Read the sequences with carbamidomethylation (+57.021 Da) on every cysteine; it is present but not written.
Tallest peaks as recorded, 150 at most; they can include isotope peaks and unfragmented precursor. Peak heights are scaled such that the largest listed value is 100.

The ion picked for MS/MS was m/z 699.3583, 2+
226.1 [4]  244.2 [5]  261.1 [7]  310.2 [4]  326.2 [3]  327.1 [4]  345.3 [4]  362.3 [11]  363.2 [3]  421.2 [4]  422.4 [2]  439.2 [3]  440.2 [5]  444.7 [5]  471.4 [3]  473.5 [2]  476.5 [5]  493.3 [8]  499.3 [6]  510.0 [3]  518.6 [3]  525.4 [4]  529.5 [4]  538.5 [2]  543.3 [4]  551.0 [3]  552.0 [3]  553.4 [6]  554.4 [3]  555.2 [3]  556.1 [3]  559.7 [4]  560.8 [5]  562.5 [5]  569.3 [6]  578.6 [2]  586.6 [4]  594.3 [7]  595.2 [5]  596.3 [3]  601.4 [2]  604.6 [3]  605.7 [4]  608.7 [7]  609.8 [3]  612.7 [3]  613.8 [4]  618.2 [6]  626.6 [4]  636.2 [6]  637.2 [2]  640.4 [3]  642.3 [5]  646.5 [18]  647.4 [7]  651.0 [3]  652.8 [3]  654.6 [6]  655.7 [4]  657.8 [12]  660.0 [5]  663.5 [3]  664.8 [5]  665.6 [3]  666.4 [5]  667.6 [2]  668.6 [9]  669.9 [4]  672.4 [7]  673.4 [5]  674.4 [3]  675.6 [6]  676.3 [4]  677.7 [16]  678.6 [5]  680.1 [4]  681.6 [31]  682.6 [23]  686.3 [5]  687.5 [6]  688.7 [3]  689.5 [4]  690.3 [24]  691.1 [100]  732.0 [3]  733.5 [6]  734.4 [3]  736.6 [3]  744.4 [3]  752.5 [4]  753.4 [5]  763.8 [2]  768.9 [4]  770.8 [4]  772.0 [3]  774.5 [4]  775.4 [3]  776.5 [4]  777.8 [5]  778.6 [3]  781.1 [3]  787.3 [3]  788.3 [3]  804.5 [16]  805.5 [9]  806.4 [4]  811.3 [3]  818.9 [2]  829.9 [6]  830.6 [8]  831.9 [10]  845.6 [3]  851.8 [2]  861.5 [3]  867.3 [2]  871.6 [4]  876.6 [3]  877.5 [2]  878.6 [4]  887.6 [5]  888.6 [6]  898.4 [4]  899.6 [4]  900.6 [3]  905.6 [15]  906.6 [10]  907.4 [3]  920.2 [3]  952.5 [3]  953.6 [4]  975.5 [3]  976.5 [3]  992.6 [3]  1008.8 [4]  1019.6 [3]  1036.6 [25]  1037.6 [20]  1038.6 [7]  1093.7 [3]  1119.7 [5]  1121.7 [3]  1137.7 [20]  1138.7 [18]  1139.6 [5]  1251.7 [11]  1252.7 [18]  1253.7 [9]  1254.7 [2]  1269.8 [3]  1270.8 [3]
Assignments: 261.1 y2 +NK, 362.3 y3 +T, 493.3 y4 +M, 594.3 y5 +T, 752.5 y7 +SA, 499.3 b4, 646.5 b5 +F, 733.5 b6 +S, 804.5 b7 +A, 905.6 b8 +T, 1036.6 b9 +M, 1137.7 b10 +T, 1251.7 b11 +N, 244.2 y2-NH3, 345.3 y3-NH3, 1019.6 b9-NH3, 471.4 a4, 690.3 prec-H2O++, 363.2 y3 isotope, 805.5 b7 isotope, 906.6 b8 isotope, 1037.6 b9 isotope, 1138.7 b10 isotope
Call: RTQLFSATMTNK
Confidence: firm, 99%
Lower-ranked matches: -
Mods: none | Elemental formula: C59H100N18O19S | Calculated monoisotopic mass: 1396.7133 Da | Matched intensity: 27% | Cleavages seen: 8 of 11 | Protein match: DEAD box RNA helicase (CHLRE_12g505200v5, A8IJV1) | Neutral mass: 1396.702 Da

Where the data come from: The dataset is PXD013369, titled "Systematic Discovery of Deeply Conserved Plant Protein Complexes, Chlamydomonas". In terms of species, the sample is from Chlamydomonas reinhardtii. Recorded for this sample: run type: fraction series; strain: UTEX 2337 (cell wall-less); material: whole cells; extract: nuclear extract (CelLytic PN kit); method: size exclusion fractionation (BioSep-SEC-s4000), Orbitrap Fusion; fraction: 34. For digestion, trypsin was used. The fragment scans are low resolution (about ±0.5 m/z).